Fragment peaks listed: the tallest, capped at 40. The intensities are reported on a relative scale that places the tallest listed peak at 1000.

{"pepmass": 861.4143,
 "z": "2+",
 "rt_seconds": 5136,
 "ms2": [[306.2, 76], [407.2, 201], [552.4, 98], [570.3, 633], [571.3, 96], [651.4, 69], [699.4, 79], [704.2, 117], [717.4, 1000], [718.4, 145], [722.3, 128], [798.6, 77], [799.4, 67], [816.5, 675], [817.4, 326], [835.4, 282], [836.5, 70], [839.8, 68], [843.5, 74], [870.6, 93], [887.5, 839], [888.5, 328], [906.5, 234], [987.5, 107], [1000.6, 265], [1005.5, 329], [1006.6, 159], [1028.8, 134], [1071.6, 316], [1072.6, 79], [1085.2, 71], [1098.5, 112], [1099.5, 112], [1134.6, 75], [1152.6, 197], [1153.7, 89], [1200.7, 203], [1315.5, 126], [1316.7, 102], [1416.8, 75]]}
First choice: TDSFAEALAVFYTMR
Chance of being right: 0.99
Alternative assignments: n/a
PTMs: none
Molecular formula: C78H116N18O24S
Mass error: +0.6 ppm
Cleavages seen: 9 of 14
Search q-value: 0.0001
Taxon: Trypanosoma brucei
Measured neutral mass: 1720.814 Da
Order not fixed by the main ion series: T1-A5, M14-R15
Fragment annotation:
| m/z | ion |
|---|---|
| 717.4 | y5 |
| 887.5 | y7 |
| 816.5 | y6 |
| 570.3 | y4 |
| 1005.5 | b10 |
| 888.5 | y7 isotope |
| 817.4 | y6 isotope |
| 1071.6 | y9 |
| 835.4 | b8 |
| 1000.6 | y8 |
| 906.5 | b9 |
| 1200.7 | y10 |
| 407.2 | y3 |
| 1152.6 | b11 |
| 1006.6 | b10 isotope |
| 718.4 | y5 isotope |
| 722.3 | b7 |
| 1315.5 | b12 |
| 704.2 | b7-H2O |
| 987.5 | b10-H2O |
| 1316.7 | b12 isotope |
| 552.4 | y4-H2O |
| 571.3 | y4 isotope |
| 1153.7 | b11 isotope |
| 1072.6 | y9 isotope |
| 699.4 | y5-H2O |
| 798.6 | y6-H2O |
| 306.2 | y2 |
| 1134.6 | b11-H2O |
| 1416.8 | b13 |
| 836.5 | b8 isotope |
| 651.4 | b6 |

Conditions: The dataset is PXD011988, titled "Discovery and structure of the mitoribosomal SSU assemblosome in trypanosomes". The sample material stems from Trypanosoma brucei brucei TREU927. The sample: strain: TREU927; material: affinity-purified mitoribosomal small subunit assembly intermediate. Digest: trypsin. MS instrument: LTQ Orbitrap Elite. Expect fragment mass errors of up to 0.5 m/z.